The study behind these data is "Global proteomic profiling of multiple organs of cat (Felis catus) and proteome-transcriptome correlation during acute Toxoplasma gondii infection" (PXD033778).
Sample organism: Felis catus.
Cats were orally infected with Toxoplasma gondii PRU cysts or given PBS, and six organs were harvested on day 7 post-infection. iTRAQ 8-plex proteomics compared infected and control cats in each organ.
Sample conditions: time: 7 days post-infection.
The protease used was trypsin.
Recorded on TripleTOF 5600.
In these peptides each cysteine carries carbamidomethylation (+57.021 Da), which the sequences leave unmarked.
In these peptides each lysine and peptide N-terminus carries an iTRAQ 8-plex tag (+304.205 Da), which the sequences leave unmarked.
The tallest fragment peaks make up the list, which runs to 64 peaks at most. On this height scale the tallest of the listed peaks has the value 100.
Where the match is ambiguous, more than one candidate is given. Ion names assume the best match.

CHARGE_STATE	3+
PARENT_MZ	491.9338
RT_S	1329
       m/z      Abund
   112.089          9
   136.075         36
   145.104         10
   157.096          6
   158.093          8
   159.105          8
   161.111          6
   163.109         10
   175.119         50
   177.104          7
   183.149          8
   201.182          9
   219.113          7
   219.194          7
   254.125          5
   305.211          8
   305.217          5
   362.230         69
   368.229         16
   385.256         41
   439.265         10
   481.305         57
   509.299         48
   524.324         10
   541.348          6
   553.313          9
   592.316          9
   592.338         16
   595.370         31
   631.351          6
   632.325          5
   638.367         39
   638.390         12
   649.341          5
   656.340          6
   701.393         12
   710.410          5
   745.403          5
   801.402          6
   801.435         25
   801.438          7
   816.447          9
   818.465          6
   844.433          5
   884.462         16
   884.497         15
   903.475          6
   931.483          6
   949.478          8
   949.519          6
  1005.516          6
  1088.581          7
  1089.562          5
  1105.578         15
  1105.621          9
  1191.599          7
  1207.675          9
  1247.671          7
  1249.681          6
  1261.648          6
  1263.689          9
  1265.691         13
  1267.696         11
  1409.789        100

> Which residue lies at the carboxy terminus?
Arginine, written R.

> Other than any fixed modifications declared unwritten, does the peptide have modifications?
Yes. To be listed: oxidation on M3.

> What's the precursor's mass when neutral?
1472.780 Da, calculated as (m/z − 1.00728) × 3.

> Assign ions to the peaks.
y1 +R = 175.119; y3 +PL = 385.256; y4 +R = 541.348; y6 +YN = 818.465; b1 +G = 362.230; b2 +F = 509.299; b3 +M[Oxidation] = 656.340; b6 +YNR = 1089.562; y1-NH3 = 158.093; y3-NH3 = 368.229; y4-NH3 = 524.324; y5-NH3 = 638.367; y6-NH3 = 801.438; b3-CH4SO = 592.338; b4-H2O = 801.402; a2 = 481.305; imm(R-NH3) = 112.089; imm(Y) = 136.075; tag ion = 305.211

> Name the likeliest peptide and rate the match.
GFM[Oxidation]YNRPLR
Conf.: 0.99

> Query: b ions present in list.
b1, b2, b3 and b6.

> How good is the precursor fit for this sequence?
Calc. m/z 491.9361, error -4.7 ppm.